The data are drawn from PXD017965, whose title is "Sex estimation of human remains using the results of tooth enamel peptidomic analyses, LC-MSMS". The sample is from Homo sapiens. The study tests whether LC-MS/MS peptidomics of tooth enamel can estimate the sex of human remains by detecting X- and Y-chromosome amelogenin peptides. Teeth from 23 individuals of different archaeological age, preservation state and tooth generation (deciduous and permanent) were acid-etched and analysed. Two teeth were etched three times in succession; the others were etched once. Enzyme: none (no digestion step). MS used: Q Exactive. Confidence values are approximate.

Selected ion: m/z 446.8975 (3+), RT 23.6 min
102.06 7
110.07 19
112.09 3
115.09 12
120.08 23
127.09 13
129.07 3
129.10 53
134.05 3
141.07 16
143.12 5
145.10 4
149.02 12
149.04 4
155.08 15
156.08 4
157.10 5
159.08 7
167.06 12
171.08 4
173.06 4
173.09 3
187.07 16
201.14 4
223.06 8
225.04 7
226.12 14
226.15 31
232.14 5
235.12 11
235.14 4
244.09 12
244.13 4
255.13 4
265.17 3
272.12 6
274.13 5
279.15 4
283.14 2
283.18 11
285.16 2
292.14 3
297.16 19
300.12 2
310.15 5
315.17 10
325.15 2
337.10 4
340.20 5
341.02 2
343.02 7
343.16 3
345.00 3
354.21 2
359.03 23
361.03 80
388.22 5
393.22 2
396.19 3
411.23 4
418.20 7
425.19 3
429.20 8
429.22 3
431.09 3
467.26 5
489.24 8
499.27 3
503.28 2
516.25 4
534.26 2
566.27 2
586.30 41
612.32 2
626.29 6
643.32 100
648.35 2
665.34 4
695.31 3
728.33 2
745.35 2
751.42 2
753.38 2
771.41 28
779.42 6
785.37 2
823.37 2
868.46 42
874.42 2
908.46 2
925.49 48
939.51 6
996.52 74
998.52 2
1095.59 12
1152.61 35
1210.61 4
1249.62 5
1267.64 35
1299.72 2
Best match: ADGVAGPKGPAGERG
P(correct): 99%
Alternatives: none
Calculated monoisotopic mass: 1337.6688 Da; Bonds covered: 12 of 14; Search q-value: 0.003; Source protein: Collagen alpha-1(I) chain (COL1A1, P02452); Protein positions: 498-512; Taxon: Homo sapiens; Stretches of unproven order: G12-E13, R14-G15
Explained peaks: 643.32 is y7 | 996.52 is y11 | 129.10 is int(GV-CO) | 925.49 is y10 | 868.46 is y9 | 586.30 is y6 | 1152.61 is y13 | 1267.64 is y14 | 226.15 is int(PK) | 771.41 is y8 | 187.07 is b2 | 155.08 is int(GP) | 226.12 is int(AGP) | 127.09 is int(GP-CO) | 1095.59 is y12 | 244.09 is b3 | 283.18 is int(GPK) | 315.17 is a4 | 489.24 is y5 | 418.20 is y4 | 159.08 is a2 | 102.06 is E immonium | 626.29 is y7-NH3 | 272.12 is int(DGV) | 157.10 is int(GV) | 1249.62 is y14-H2O | 232.14 is y2 | 340.20 is int(GPKG) | 173.06 is int(DG) | 129.07 is int(AG) | 343.16 is b4 | 112.09 is R-NH3 immonium | 908.46 is y10-NH3 | 354.21 is int(AGPK) | 325.15 is b4-H2O | 283.14 is int(GPAG) | 285.16 is int(GVAG)